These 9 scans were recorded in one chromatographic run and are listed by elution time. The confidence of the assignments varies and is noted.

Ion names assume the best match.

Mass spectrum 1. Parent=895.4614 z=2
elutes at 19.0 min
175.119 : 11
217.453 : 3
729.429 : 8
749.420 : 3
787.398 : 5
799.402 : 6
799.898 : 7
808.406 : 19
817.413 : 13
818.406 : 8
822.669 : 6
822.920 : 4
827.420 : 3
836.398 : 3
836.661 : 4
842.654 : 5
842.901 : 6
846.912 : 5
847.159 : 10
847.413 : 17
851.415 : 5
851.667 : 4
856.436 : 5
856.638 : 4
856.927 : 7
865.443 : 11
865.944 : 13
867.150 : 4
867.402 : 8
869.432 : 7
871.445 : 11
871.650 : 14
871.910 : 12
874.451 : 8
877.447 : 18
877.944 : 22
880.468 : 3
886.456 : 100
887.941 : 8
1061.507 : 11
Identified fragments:
mz,ion
886.46,parent-H2O++
808.41,b_14++
847.41,b_8
175.12,y_1
1061.51,b_10
729.43,y_5
799.90,b_14-NH3++
799.40,b_14-H2O++
827.42,y_6-NH3
Match: SFSSQRPGVDRQNRR
Match probability: 60%
Lower-ranked matches: nothing close

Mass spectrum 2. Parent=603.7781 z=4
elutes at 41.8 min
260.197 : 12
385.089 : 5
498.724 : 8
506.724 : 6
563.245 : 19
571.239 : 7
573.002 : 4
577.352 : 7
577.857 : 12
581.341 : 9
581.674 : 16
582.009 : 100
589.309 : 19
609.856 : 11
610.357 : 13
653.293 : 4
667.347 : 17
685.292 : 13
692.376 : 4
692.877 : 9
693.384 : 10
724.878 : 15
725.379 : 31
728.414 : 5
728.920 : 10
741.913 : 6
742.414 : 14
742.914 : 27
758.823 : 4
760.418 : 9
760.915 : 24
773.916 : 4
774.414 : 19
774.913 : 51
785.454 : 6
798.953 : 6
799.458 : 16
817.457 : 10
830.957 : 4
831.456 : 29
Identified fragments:
mz,ion
563.25,b_9++
667.35,y_5
685.29,b_11++
498.72,b_8++
758.82,b_12++
Match: RRGHNEMDEPM[Oxidation]FTQPLM[Oxidation]YK
Match probability: 70%
Lower-ranked matches: RRGHNEM[Oxidation]DEPMFTQPLM[Oxidation]YK [15%]
The fragments leave the site open.

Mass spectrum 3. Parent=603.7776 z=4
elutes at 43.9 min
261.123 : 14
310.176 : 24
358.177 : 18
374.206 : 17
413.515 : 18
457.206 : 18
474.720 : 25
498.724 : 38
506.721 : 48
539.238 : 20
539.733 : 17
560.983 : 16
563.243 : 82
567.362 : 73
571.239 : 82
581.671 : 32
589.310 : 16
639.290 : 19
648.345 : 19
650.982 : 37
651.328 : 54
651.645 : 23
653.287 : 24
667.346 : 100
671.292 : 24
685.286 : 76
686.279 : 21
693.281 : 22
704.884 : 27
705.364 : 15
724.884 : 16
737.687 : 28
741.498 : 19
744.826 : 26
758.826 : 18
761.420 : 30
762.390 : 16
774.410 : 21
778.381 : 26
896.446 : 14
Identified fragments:
mz,ion
667.35,y_5
563.24,b_9++
685.29,b_11++
498.72,b_8++
778.38,y_6-NH3
310.18,y_2
358.18,internal PLM[Oxidation]
457.21,y_3
758.83,b_12++
896.45,y_7
Match: RRGHNEMDEPM[Oxidation]FTQPLM[Oxidation]YK
Match probability: 45%
Lower-ranked matches: RRGHNEM[Oxidation]DEPMFTQPLM[Oxidation]YK [45%]
The fragments leave the site open.

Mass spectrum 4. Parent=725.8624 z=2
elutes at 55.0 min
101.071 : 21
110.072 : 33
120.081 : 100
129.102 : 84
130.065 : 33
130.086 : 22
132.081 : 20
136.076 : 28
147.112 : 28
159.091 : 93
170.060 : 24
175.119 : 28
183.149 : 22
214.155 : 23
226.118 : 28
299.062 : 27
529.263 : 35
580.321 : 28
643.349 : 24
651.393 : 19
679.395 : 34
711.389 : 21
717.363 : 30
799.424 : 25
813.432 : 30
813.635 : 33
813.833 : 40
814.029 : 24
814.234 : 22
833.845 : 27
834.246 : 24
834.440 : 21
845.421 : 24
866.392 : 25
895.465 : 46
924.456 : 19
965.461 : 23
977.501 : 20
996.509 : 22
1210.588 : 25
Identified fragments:
mz,ion
120.08,immonium F
717.36,parent-NH3++
175.12,y_1
866.39,y_8
965.46,y_9
Match: TTPSVVAFTADGER
Match probability: 55%
Lower-ranked matches: nothing close

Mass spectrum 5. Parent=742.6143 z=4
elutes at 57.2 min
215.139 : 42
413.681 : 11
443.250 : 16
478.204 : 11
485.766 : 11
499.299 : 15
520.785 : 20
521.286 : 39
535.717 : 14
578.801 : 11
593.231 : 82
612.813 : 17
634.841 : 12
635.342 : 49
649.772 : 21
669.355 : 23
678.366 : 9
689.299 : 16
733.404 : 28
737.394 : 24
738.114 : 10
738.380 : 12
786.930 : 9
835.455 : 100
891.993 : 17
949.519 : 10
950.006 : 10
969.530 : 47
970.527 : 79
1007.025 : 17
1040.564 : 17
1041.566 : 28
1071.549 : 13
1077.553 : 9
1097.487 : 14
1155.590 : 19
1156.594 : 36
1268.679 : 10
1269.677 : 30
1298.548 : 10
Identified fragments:
mz,ion
835.46,y_15++
593.23,b_10++
737.39,y_13++
649.77,b_11++
1007.03,y_18++
891.99,y_16++
689.30,b_6
499.30,y_4
535.72,b_9++
1071.55,y_19++
413.68,b_7++
478.20,b_8++
949.52,y_17++
738.11,parent-H2O++++
1298.55,b_11
786.93,y_14++
Match: RGWDSSHEDDLPVYLARPGTTDQVPR
Match probability: 90%
Lower-ranked matches: nothing close
Residues whose order the peaks leave open: R1-S6, Y14-D22, Q23-R26

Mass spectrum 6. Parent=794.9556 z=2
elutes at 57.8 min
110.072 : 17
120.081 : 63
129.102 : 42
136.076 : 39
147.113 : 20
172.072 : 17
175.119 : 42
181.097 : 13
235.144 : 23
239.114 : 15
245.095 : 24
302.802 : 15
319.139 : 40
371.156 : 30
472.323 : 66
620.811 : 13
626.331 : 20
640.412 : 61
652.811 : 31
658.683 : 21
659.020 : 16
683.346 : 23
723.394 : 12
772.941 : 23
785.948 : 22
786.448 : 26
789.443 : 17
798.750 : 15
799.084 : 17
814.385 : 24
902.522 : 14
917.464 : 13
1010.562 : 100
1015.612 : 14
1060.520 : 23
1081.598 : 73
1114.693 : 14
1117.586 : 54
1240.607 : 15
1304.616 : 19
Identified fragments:
mz,ion
472.32,y_4
1117.59,b_11
175.12,y_1
786.45,parent-NH3++
785.95,parent-H2O++
789.44,y_7
902.52,y_8
1015.61,y_9
1114.69,y_10
Match: SGSSRVLITTDLLAR
Match probability: 90%
Lower-ranked matches: nothing close
Residues whose order the peaks leave open: S1-R5, T9-D11, L12-A14

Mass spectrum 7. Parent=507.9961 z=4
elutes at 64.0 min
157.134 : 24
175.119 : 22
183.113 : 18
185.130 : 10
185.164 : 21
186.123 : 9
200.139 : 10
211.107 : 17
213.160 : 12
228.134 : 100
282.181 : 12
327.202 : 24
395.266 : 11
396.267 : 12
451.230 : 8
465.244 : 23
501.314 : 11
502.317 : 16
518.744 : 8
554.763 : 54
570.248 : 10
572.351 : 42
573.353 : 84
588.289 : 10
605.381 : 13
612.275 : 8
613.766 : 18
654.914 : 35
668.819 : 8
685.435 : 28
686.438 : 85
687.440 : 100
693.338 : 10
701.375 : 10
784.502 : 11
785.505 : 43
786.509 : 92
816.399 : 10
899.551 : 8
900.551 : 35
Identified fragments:
mz,ion
554.76,y_9++
465.24,b_4
175.12,y_1
693.34,b_6
612.28,y_10++
668.82,y_11++
Match: HVDIPMLDPYREEMAGR
Match probability: 90%
Lower-ranked matches: nothing close
Residues whose order the peaks leave open: H1-I4, P5-M6, P9-G16

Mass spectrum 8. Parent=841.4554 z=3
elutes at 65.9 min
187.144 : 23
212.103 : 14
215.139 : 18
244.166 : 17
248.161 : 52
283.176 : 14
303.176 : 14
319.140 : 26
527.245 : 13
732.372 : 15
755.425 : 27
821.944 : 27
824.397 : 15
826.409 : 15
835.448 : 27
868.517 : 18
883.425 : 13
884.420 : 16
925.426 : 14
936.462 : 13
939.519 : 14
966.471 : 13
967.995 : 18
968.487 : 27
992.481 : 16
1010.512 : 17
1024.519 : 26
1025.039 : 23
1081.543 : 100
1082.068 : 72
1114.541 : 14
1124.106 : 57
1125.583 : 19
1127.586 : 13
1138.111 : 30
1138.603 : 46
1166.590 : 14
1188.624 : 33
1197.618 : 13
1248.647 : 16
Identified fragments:
mz,ion
1081.54,b_20++
248.16,y_2
1138.60,b_21++ isotope
1188.62,b_22++
1138.11,b_21++
835.45,parent-H2O+++
755.43,b_8
1024.52,b_19++
868.52,b_9
968.00,b_18++
1248.65,y_10
824.40,b_16-NH3++
939.52,b_10
Match: TGRVGNLGLATSFFNERNINITK
Match probability: 45%
Lower-ranked matches: TGRVGNLGLATSFFNERNLNITK [45%]
These differ only by I and L, which have the same mass.

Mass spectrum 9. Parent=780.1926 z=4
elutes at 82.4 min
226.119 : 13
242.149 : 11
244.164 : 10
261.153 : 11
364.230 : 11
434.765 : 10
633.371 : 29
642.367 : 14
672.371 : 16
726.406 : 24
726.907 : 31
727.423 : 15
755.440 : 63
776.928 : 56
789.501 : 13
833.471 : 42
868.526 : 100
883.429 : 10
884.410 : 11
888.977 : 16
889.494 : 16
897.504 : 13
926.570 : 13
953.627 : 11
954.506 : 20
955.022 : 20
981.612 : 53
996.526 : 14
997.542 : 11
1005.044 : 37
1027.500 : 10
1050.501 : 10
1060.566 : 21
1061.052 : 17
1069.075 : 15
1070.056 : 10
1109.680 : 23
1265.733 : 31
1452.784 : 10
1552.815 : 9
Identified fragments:
mz,ion
868.53,b_8
755.44,b_7
776.93,y_13++
981.61,b_9
833.47,y_14++
1005.04,y_17++
726.91,b_13++
1265.73,y_10
633.37,y_10++
726.41,y_12++
1109.68,b_10
1060.57,y_18-NH3++
954.51,y_16++
888.98,y_15-NH3++
1069.08,y_18++
642.37,b_6
996.53,y_17-NH3++
897.50,y_15++
926.57,y_7
789.50,y_6
242.15,internal IQ
244.16,y_2
434.77,b_8++
Match: DVRIGTILIQTNQLTGEPELHYLRLPK
Match probability: 99%
Lower-ranked matches: nothing close
Residues whose order the peaks leave open: D1-T6, G16-E17, P18-L20, Y22-L25, P26-K27

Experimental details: Species sampled: Mus musculus. Sample details: strain: NRAS-mutated mouse melanoma cells; material: cultured melanoma cells; medium: HAM F-12 with 10% fetal bovine serum; extract: anti-ARAF immunoprecipitation, on-bead tryptic digest. Digestion: trypsin. MS instrument: Q Exactive HF-X | fragmentation: HCD.